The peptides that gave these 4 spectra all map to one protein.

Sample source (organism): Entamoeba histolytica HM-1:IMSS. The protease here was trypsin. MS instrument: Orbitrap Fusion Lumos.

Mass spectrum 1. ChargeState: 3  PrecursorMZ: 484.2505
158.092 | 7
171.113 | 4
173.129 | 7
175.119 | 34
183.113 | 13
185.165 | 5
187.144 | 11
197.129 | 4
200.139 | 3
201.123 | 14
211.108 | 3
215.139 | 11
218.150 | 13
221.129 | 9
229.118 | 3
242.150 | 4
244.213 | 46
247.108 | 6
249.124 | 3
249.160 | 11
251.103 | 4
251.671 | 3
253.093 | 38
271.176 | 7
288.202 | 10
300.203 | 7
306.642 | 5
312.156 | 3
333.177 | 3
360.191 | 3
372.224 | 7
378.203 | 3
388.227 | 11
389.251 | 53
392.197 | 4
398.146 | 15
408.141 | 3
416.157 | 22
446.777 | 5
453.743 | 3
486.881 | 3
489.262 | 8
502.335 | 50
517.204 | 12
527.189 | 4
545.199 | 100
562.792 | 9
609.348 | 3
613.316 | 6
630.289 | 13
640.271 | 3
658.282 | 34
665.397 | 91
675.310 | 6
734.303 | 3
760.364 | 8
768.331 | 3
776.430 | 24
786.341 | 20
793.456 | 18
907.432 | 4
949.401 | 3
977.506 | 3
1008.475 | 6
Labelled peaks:
y1 +R	175.119
y2 +L	288.202
y3 +T	389.251
y4 +I	502.335
y4(2+)	251.671
y5 +Y	665.397
y6 +Q	793.456
b2 +HD	253.093
b3 +Y	416.157
b4 +E	545.199
b5 +I	658.282
b6 +Q	786.341
b7 +Y	949.401
y1-NH3	158.092
y2-NH3	271.176
y3-NH3	372.224
y6-NH3	776.430
y6-H2O(2+)	388.227
b3-H2O	398.146
b4-H2O	527.189
b5-H2O	640.271
b6-H2O	768.331
a4	517.204
a5	630.289
int(IT-CO)	187.144
int(IT-H2O)	197.129
int(IT)	215.139
int(IQ)	242.150
int(YIT-H2O)	360.191
int(YIT)	378.203
int(DYE)	408.141
Candidate: HDYEIQYITLR
ID confidence: 99%

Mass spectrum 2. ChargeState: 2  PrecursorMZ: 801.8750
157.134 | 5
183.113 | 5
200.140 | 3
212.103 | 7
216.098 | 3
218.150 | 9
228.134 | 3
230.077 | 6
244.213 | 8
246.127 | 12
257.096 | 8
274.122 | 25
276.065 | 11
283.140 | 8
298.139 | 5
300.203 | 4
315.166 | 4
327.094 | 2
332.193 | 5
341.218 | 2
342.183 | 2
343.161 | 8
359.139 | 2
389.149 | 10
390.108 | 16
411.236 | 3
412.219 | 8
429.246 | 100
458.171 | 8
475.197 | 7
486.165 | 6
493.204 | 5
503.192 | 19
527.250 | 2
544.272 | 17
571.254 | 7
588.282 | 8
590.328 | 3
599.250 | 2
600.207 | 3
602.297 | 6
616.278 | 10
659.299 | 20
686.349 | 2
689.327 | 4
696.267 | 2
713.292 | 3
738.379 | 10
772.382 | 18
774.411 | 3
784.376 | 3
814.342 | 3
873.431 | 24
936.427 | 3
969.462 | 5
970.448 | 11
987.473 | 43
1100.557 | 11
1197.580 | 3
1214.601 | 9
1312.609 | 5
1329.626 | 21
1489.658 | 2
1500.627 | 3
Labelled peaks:
y2 +AK	218.150
y3 +N	332.193
y4 +P	429.246
y5 +D	544.272
y6 +D	659.299
y7 +L	772.382
y8 +T	873.431
y9 +N	987.473
y10 +L	1100.557
y11 +N	1214.601
y12 +D	1329.626
y13 +C[Carbamidomethyl]	1489.658
b2 +LC[Carbamidomethyl]	274.122
b3 +D	389.149
b4 +N	503.192
b5 +L	616.278
y2-H2O	200.140
y3-NH3	315.166
y4-H2O	411.236
y4-NH3	412.219
y5-NH3	527.250
y9-H2O	969.462
y9-NH3	970.448
y11-NH3	1197.580
y12-NH3	1312.609
b4-NH3	486.165
b5-NH3	599.250
b6-NH3	713.292
b7-NH3	814.342
a2	246.127
a4	475.197
a5	588.282
int(PN)	212.103
int(NT)	216.098
int(NL)	228.134
int(DN)	230.077
int(C[Carbamidomethyl]D)	276.065
int(PNA)	283.140
int(DNL)	343.161
int(C[Carbamidomethyl]DN)	390.108
Candidate: LC[Carbamidomethyl]DNLNTLDDPNAK
ID confidence: 99%

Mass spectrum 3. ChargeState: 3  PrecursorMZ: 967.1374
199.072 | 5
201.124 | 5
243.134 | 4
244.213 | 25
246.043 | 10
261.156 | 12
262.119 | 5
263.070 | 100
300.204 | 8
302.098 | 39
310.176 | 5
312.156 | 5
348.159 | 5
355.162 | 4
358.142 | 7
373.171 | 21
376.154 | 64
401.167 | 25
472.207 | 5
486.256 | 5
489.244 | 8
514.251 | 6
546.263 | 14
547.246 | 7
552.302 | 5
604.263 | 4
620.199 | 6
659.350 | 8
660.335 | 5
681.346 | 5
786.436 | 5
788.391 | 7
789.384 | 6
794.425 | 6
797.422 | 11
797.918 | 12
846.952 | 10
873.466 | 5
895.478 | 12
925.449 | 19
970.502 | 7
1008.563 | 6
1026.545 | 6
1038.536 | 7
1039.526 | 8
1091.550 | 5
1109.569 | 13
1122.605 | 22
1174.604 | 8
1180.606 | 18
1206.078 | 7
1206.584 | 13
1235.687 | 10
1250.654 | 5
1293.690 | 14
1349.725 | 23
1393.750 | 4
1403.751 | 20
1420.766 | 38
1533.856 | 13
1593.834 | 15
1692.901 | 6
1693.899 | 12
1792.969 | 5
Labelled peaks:
y3 +GGK	261.156
y6 +GNN	546.263
y7 +I	659.350
y8 +E	788.391
y9 +H	925.449
y10 +L	1038.536
y11 +A	1109.569
y12 +A	1180.606
y13 +I	1293.690
y16 +SNV	1593.834
y16(2+)	797.422
y17 +V	1692.901
y17(2+)	846.952
b2 +DM[Oxidation]	263.070
b3 +L	376.154
b5 +LD	604.263
b22(2+)	1206.078
y11-H2O	1091.550
b2-CH4SO	199.072
b3-CH4SO	312.156
b3-H2O	358.142
a3	348.159
int(EI)	243.134
y16(2+) iso1	797.918
b22(2+) iso1	1206.584
y17 iso1	1693.899
Candidate: DM[Oxidation]LLDDNQM[Oxidation]VVSNVIAALHEIGNNGGK
ID confidence: 99%
Probably mixed in: ADDVIANLNLTLEELYK/2 at m/z 967.51, with b3 302.098, y2 310.176, b4 401.167, b5 514.251, y4 552.302, y5 681.346, y6 794.425, y7 895.478, y8 1008.563, y9 1122.605, y10 1235.687, y11 1349.725, y12 1420.766, y13 1533.856

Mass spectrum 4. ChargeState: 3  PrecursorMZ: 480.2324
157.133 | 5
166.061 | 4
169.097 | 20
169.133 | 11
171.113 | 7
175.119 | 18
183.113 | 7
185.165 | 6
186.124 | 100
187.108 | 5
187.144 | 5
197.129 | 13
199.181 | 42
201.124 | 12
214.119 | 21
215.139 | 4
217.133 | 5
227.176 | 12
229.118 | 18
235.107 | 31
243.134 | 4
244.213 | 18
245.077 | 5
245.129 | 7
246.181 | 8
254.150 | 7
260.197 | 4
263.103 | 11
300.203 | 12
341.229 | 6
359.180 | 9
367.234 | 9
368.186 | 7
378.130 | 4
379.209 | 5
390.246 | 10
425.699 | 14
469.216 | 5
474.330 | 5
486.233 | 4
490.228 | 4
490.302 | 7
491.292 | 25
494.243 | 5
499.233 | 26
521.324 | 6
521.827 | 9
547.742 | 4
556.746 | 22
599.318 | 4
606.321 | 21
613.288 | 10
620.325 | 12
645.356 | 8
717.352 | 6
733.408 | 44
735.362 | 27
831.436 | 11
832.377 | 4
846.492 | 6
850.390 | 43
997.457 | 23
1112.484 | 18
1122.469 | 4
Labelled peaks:
y1 +R	175.119
y3 +SK	390.246
y4 +T	491.292
y5 +D	606.321
y6 +E	735.362
y6(2+)	368.186
y7 +D	850.390
y7(2+)	425.699
y8 +F	997.457
y8(2+)	499.233
y9 +D	1112.484
y9(2+)	556.746
y10(2+) +L	613.288
b2 +NV	214.119
y6-H2O	717.352
y6-H2O(2+)	359.180
y7-H2O	832.377
y8-H2O(2+)	490.228
y9-H2O(2+)	547.742
a2	186.124
int(LD-CO)	201.124
int(LD)	229.118
int(DF-CO)	235.107
int(DE)	245.077
int(DF)	263.103
int(DFD)	378.130
Candidate: NVLDFDEDTSKR
ID confidence: 99%

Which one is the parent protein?
Adaptor protein (AP) family protein (EHI_013040, B1N2V8).

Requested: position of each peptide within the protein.
DMLLDDNQMVVSNVIAALHEIGNNGGK (165-191), HDYEIQYITLR (293-303), LCDNLNTLDDPNAK (431-444), NVLDFDEDTSKR (620-631).

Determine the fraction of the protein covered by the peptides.
The protein has 1091 residues and they cover 64 of them (6%).